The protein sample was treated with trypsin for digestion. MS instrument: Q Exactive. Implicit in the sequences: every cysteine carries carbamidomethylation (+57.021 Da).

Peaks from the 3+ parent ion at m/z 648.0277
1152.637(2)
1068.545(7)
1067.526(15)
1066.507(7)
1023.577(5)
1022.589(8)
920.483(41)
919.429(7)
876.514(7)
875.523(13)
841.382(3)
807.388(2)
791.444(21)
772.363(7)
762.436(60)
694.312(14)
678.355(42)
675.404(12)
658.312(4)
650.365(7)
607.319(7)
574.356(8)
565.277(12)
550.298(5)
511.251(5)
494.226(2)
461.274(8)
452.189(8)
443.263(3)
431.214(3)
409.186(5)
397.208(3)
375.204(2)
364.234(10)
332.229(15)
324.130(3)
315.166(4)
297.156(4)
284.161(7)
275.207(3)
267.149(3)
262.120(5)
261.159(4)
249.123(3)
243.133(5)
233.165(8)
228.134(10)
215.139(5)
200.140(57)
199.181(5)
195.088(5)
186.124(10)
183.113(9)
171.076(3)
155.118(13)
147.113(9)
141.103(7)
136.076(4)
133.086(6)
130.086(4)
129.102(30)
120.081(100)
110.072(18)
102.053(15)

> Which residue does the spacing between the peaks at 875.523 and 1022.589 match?
The gap is 147.066, which matches phenylalanine (F), residue mass 147.068.

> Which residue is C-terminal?
Residue: lysine (K).

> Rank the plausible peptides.
1. IIHGEGALEFLSTLEGKK	99%

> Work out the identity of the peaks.
| m/z | ion |
|---|---|
| 110.072 | immonium H |
| 120.081 | immonium F |
| 129.102 | y1-H2O |
| 130.086 | y1-NH3 |
| 147.113 | y1 |
| 186.124 | internal-GK |
| 195.088 | internal-HG |
| 199.181 | a2 |
| 215.139 | internal-TL |
| 233.165 | internal-FL-CO |
| 243.133 | internal-LE |
| 261.159 | internal-FL |
| 275.207 | y2 |
| 297.156 | internal-EGK-H2O |
| 315.166 | internal-EGK |
| 324.130 | internal-HGE |
| 332.229 | y3 |
| 364.234 | b3 |
| 431.214 | internal-STLE |
| 443.263 | y4-H2O |
| 461.274 | y4 |
| 550.298 | b5 |
| 574.356 | y5 |
| 607.319 | b6 |
| 650.365 | a7 |
| 675.404 | y6 |
| 678.355 | b7 |
| 762.436 | y7 |
| 791.444 | b8 |
| 875.523 | y8 |
| 920.483 | b9 |
| 1022.589 | y9 |
Probable second peptide in the scan: NIFFNFNSYK/2 at m/z 647.32, with b2 228.134, b3 375.204, y3 397.208, y4 511.251, y6 772.363, y7 919.429